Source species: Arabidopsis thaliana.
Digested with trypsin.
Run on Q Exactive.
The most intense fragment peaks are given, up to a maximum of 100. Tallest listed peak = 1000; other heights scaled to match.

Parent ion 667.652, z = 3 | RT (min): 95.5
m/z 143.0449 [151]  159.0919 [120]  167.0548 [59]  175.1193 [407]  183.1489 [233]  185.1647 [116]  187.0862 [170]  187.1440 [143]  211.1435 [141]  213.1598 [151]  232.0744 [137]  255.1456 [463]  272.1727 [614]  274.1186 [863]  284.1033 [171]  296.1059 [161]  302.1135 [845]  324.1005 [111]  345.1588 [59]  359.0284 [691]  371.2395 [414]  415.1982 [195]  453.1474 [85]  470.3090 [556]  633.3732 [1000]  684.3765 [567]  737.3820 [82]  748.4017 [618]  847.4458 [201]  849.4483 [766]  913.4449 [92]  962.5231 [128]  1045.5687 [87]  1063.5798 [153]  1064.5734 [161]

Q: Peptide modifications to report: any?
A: Yes, the peptide bears carbamidomethylation on C5.

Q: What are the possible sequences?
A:
1. DWLAC[+57.0215]YETLTDYVVPR, probability 0.99

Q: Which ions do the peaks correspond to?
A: {"y1": 175.1193, "y2": 272.1727, "y3": 371.2395, "y4": 470.3090, "y5": 633.3732, "y6": 748.4017, "y7": 849.4483, "y8": 962.5231, "y9": 1063.5798, "b2": 302.1135, "b3": 415.1982, "y2-NH3": 255.1456, "y9-H2O": 1045.5687, "b2-H2O": 284.1033, "a2": 274.1186, "internal-AC[+57.0215]": 232.0744, "internal-C[+57.0215]Y-CO": 296.1059, "internal-C[+57.0215]Y": 324.1005, "internal-LAC[+57.0215]": 345.1588, "internal-C[+57.0215]YE": 453.1474, "imm(W)": 159.0919}

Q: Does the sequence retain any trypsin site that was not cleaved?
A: None.